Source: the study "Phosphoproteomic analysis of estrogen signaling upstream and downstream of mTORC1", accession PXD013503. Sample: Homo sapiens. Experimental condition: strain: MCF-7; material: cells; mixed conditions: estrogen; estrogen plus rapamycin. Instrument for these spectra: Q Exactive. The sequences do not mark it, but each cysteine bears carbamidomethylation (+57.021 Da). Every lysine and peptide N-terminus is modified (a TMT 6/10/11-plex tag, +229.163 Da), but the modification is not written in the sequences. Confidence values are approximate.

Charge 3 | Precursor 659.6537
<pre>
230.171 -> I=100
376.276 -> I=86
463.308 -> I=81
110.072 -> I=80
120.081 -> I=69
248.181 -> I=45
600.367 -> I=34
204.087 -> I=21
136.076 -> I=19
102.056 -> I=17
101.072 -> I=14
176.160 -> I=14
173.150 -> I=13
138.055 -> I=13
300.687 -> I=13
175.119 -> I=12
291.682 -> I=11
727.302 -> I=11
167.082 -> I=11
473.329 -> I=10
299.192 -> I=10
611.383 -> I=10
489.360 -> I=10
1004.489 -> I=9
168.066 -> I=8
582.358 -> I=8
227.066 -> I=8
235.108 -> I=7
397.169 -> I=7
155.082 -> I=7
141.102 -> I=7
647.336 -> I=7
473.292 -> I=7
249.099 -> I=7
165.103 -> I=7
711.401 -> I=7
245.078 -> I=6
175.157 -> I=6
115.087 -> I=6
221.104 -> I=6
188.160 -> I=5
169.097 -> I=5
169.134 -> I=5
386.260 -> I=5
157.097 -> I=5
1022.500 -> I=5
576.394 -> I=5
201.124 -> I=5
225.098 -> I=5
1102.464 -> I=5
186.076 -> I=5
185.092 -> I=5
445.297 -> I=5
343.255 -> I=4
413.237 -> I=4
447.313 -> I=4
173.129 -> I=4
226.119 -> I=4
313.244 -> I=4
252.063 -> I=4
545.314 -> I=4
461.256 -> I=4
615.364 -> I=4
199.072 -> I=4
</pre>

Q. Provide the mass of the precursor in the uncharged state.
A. With 1.00728 as the proton mass, (m/z − 1.00728) × 3 = 1975.939 Da.

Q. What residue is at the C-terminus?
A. Lysine [K].

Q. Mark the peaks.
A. y1+ +K = 376.276; y2+ +S = 463.308; y3+ +H = 600.367; y3++ = 300.687; b1+ +S(ph) = 397.169; b7+ = 1102.464; y2-H2O+ = 445.297; y3-H2O+ = 582.358; y3-H2O++ = 291.682; y4-NH3+ = 711.401; b2-H3PO4+ = 413.237; b4-H3PO4+ = 647.336; b4-H2O+ = 727.302; b7-H3PO4+ = 1004.489; int(SL-CO) = 173.129; int(SL) = 201.124; int(HS) = 225.098; int(ED-H2O) = 227.066; int(FS) = 235.108; int(ED) = 245.078; imm Q = 101.072; imm E = 102.056; imm H = 110.072; imm F = 120.081; tag ion = 230.171

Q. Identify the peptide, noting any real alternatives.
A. S(ph)NFSLEDFQHSK (prob. 95%)

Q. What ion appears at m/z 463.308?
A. m/z 463.308 is labelled y2+, which refers to the last 2 residues (SK), charge 1+.